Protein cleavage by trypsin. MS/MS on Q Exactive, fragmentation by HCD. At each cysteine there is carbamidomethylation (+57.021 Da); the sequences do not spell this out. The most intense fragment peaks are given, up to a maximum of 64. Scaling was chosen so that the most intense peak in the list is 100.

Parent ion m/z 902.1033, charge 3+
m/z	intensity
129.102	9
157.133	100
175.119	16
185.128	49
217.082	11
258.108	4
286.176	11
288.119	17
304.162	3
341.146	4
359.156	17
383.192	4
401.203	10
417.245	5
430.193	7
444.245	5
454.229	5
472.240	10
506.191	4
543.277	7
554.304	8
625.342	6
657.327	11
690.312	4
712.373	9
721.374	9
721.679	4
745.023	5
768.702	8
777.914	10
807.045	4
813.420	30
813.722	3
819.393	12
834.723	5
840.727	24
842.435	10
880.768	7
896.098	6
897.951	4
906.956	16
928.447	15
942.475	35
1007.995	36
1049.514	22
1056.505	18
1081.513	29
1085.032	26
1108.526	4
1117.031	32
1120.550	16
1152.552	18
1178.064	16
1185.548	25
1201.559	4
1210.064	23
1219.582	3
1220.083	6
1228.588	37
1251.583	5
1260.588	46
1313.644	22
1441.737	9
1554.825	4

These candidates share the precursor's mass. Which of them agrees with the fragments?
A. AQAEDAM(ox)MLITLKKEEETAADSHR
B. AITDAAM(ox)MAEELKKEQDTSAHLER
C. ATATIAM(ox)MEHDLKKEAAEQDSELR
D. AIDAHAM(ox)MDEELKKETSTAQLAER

B

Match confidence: 99%
Ion assignments: 157.133 [a2], 175.119 [y1], 185.128 [b2], 217.082 [internal-TD], 258.108 [internal-EQ], 286.176 [b3], 288.119 [internal-TDA], 304.162 [y2], 359.156 [internal-TDAA], 383.192 [b4-H2O], 401.203 [b4], 417.245 [y3], 444.245 [a5], 454.229 [b5-H2O], 472.240 [b5], 543.277 [b6], 554.304 [y4], 625.342 [y5], 657.327 [y11^2+], 690.312 [b7], 712.373 [y6], 721.374 [y12^2+], 777.914 [y13^2+], 807.045 [y21^3+], 813.420 [y7], 840.727 [y22^3+], 842.435 [y14^2+], 880.768 [p-CH4SO^3+], 896.098 [p-H2O^3+], 897.951 [y15-H2O^2+], 906.956 [y15^2+], 928.447 [y8], 942.475 [y16^2+], 1007.995 [y17^2+], 1049.514 [y18-CH4SO^2+], 1056.505 [y9], 1081.513 [y18^2+], 1085.032 [y19-CH4SO^2+], 1108.526 [y19-NH3^2+], 1117.031 [y19^2+], 1120.550 [y20-CH4SO^2+], 1152.552 [y20^2+], 1178.064 [y21-CH4SO^2+], 1185.548 [y10], 1201.559 [y21-NH3^2+], 1210.064 [y21^2+], 1228.588 [y22-CH4SO^2+], 1251.583 [y22-H2O^2+], 1260.588 [y22^2+], 1313.644 [y11], 1441.737 [y12], 1554.825 [y13]